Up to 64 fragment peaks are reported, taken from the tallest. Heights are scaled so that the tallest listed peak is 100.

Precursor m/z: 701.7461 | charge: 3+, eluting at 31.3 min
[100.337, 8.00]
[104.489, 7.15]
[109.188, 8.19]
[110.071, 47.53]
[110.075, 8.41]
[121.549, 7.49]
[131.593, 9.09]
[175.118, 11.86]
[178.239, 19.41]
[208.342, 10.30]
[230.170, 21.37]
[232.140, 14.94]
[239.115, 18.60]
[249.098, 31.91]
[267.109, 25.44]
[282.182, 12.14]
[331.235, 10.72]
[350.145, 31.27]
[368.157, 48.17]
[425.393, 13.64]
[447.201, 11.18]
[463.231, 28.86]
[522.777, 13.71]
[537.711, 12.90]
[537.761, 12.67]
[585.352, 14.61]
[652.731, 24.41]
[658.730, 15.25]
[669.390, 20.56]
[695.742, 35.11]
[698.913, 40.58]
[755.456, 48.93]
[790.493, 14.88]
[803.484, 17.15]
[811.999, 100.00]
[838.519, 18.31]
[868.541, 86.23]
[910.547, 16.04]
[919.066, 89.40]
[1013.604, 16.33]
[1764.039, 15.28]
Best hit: [Acetyl]-SHTILLVQPTK[TMT6plex]RPEGR
ID confidence: high
Modified residues: acetylation on the N-terminus and a TMT 6/10/11-plex tag on K11; Molecular formula: C90[13C]4H160N27[15N]O26; Theoretical neutral mass: 2102.2163 Da; Precursor mass error: +0.1 ppm; Cleavages seen: 9 of 15; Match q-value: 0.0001; Precursor neutral mass: 2102.216 Da
Ion assignments: 110.071 (H immonium) | 175.118 (y1) | 230.170 (tag ion) | 232.140 (y2) | 239.115 (a2) | 249.098 (b2-H2O) | 267.109 (b2) | 350.145 (b3-H2O) | 368.157 (b3) | 463.231 (b4-H2O) | 585.352 (y8^2+) | 658.730 (y15^3+) | 695.742 (p-H2O^3+) | 698.913 (y10^2+) | 755.456 (y11^2+) | 803.484 (y12-NH3^2+) | 811.999 (y12^2+) | 868.541 (y13^2+) | 910.547 (y14-NH3^2+) | 919.066 (y14^2+)

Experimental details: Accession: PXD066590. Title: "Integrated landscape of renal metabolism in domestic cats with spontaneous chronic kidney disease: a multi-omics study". Species: Felis catus. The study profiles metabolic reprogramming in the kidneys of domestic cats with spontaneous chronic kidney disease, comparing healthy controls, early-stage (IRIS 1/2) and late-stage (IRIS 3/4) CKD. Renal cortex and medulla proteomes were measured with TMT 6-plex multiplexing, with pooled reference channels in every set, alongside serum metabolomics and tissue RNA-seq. Conditions of this sample: material: kidney medulla. Digest: trypsin. For these measurements the instrument was Orbitrap Fusion Lumos.